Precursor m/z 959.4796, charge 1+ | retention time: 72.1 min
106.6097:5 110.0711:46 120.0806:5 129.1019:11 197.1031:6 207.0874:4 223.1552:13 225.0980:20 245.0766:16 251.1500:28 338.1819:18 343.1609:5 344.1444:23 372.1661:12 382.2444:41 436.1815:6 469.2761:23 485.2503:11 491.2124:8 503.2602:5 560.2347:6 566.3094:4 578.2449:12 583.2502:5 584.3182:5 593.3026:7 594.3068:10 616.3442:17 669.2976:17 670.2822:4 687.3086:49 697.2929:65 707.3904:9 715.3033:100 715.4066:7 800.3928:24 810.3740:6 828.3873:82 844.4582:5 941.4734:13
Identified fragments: {"382.2444": "y3 +HIL", "469.2761": "y4 +S", "616.3442": "y5 +F", "715.4066": "y6 +V", "844.4582": "y7 +E", "245.0766": "b2 +DE", "344.1444": "b3 +V", "491.2124": "b4 +F", "578.2449": "b5 +S", "715.3033": "b6 +H", "828.3873": "b7 +I", "560.2347": "b5-18", "697.2929": "b6-18", "810.3740": "b7-18", "687.3086": "a6", "800.3928": "a7", "941.4734": "precursor-18", "197.1031": "internal-SH-28", "207.0874": "internal-SH-18", "223.1552": "internal-HI-28", "225.0980": "internal-SH", "251.1500": "internal-HI", "338.1819": "internal-SHI", "372.1661": "internal-FSH", "485.2503": "internal-FSHI", "110.0711": "H immonium", "120.0806": "F immonium"}
Peptide call: DEVFSHIL
Estimated confidence: firm, 99%
Mods: none
Formula: C44H66N10O14
Theoretical neutral mass: 958.4760 Da
Error: -3.8 ppm
Intensity explained: 88%
Backbone bonds with an ion: 7 of 7
Organism: Homo sapiens
Neutral mass: 958.472 Da

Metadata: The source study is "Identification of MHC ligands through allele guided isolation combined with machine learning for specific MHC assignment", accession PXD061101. The material is from Homo sapiens. The peptides under study were measured in the absence of a protease digestion step. Precursors were fragmented using HCD; instrument: Q Exactive.